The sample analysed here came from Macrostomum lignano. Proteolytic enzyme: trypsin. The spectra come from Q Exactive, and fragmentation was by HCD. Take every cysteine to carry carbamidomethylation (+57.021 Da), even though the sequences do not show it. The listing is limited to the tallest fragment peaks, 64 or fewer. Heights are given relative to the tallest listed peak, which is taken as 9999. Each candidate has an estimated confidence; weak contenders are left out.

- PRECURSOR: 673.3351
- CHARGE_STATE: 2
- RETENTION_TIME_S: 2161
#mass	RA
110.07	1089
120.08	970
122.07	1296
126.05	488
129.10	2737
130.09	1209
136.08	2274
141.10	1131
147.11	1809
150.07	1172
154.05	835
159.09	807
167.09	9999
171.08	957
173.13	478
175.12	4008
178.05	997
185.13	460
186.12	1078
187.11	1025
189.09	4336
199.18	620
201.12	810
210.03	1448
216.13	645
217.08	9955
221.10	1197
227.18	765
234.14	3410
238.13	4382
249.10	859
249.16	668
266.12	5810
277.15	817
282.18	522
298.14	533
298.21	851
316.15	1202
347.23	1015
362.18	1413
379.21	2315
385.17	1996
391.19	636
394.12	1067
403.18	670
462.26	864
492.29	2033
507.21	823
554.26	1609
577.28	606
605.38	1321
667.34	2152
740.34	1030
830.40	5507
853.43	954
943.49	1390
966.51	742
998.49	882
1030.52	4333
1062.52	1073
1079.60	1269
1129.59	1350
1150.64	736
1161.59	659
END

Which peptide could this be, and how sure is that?
SEVSIYLYTDR, very high, 99%

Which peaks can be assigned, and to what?
175.12: y1, 391.19: y3, 554.26: y4, 667.34: y5, 830.40: y6, 943.49: y7, 1030.52: y8, 1129.59: y9, 217.08: b2, 316.15: b3, 403.18: b4, 298.14: b3-18, 385.17: b4-18, 189.09: a2, 136.08: imm. Y

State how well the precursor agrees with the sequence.
The calculated value is m/z 673.3353, and the resulting error is -0.4 ppm.

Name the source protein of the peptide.
CUB domain-containing protein (A0A1I8GBD5), residues 121 to 131.

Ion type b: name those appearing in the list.
b2, b3 and b4.

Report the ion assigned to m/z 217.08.
m/z 217.08 is due to b2, that is, the first 2 residues (SE), charge 1+.